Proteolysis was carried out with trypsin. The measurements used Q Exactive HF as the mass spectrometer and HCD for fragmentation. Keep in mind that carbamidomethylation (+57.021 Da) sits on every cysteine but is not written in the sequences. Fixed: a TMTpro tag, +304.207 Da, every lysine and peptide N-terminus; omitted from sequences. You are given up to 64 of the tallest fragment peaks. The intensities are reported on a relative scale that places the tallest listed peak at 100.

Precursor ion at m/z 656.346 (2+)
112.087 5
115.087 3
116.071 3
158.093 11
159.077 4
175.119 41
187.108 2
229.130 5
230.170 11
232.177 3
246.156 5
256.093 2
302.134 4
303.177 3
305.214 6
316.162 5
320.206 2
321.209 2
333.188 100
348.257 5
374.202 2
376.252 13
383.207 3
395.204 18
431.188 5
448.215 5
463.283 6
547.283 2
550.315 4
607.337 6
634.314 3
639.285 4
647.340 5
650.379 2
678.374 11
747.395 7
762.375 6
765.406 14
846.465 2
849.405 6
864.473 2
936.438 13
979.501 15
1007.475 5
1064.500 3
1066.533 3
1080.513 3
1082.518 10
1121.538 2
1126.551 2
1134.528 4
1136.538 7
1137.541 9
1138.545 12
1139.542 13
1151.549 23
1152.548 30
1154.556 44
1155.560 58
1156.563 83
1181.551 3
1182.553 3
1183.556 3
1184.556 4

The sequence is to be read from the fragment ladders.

The precursor, m/z 656.346 with charge state 2+, has neutral mass 1310.677 Da.

For the y series, read from the C-terminus and start from water plus a proton (19.018):
y1 175.119: +156.101 = R
y2 246.156: +71.037 = A
y3 333.188: +87.032 = S
y4 448.215: +115.027 = D
y5 547.283: +99.068 = V
y6 634.314: +87.031 = S
y(n) 762.375: +128.061 = tentatively Q, or A + G, order unknown
y(n) 849.405: +87.030 = S
y(n) 936.438: +87.033 = S
From: last y ion; to: whole peptide (MH+); difference: 375.25 = A with the terminal +304.21

Reading from the N-terminal end, the b series starts at a proton (1.007):
b1 376.252: +375.245 = A with the terminal +304.21
b2 463.283: +87.031 = S
b3 550.315: +87.032 = S
b4 607.337: +57.022 = G
b5 678.374: +71.037 = A
b6 765.406: +87.032 = S
b7 864.473: +99.067 = V
b8 979.501: +115.028 = D
b9 1066.533: +87.032 = S
Interval from the last b ion to the full peptide (MH+ less H2O): 227.14 = tentatively A + R, or L/I + N, or Q + V, order unknown

The match is ASSGASVDSAR (calculated mass 1310.675 Da).

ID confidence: very high, 99%
Peaks accounted for: 112.087 imm R-NH3 | 158.093 y1-NH3 | 159.077 internal-AS | 175.119 y1 | 187.108 internal-SV | 229.130 y2-NH3 | 246.156 y2 | 302.134 internal-SVD | 305.214 tag ion | 316.162 y3-NH3 | 333.188 y3 | 348.257 a1 | 376.252 b1 | 431.188 y4-NH3 | 448.215 y4 | 463.283 b2 | 547.283 y5 | 550.315 b3 | 607.337 b4 | 634.314 y6 | 647.340 prec-H2O++ | 650.379 a5 | 678.374 b5 | 747.395 b6-H2O | 762.375 y8 | 765.406 b6 | 846.465 b7-H2O | 849.405 y9 | 864.473 b7 | 936.438 y10 | 979.501 b8 | 1066.533 b9